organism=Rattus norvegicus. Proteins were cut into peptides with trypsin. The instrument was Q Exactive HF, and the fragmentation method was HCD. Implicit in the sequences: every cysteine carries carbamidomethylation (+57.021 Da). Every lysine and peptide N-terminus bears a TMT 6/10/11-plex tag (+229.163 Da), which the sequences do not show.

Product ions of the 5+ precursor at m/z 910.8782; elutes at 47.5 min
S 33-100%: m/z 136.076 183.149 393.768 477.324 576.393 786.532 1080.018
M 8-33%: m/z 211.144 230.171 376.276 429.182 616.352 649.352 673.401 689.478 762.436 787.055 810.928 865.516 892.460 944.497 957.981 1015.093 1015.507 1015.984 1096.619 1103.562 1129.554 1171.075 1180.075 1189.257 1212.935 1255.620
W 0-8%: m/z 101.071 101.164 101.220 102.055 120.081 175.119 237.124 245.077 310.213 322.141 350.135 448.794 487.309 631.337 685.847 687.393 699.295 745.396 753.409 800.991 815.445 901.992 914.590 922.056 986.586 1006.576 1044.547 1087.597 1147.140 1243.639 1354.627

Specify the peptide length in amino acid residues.
31 residues in total.

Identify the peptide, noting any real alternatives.
ANFSLPEKCDYMDEVTYGELEKEEAQPIVTK (secure, 99%)

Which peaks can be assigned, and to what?
imm. Q (101.071), imm. E (102.055), imm. F (120.081), imm. Y (136.076), internal-LP-CO (183.149), internal-LP (211.144), tag ion (230.171), internal-DE (245.077), internal-PIV (310.213), internal-TYG (322.141), internal-YGE (350.135), y1 (376.276), y5++ (393.768), y6-H2O++ (448.794), y2 (477.324), internal-EK (487.309), y3 (576.393), internal-EKE (616.352), b4-H2O (631.337), b4 (649.352), b8++ (673.401), internal-KEEA (687.393), y4 (689.478), internal-EKEE (745.396), b9++ (753.409), b5 (762.436), y5 (786.532), y10++ (800.991), b10++ (810.928), y11++ (865.516), b11++ (892.460), y6 (914.590), y12++ (922.056), b12++ (957.981), y13++ (986.586), y14-NH3++ (1006.576), y14++ (1015.093), b13++ (1015.507), b14++ (1080.018), y15++ (1096.619), b15++ (1129.554), y16++ (1147.140), b16-H2O++ (1171.075), b16++ (1180.075), b24+++ (1189.257), b25+++ (1212.935), b26+++ (1255.620), b19++ (1354.627)

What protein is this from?
Heterogeneous nuclear ribonucleoprotein U-like protein 2 (Hnrnpul2, A6HZV0), residues 605 to 635.

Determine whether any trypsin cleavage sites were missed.
Cleavage did not occur after K8 and K22; the total is 2.

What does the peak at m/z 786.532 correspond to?
m/z 786.532 is due to y5, that is, the last 5 residues (PIVTK), charge 1+.

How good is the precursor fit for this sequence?
From the calculated m/z, 910.8757, an error of +2.8 ppm follows.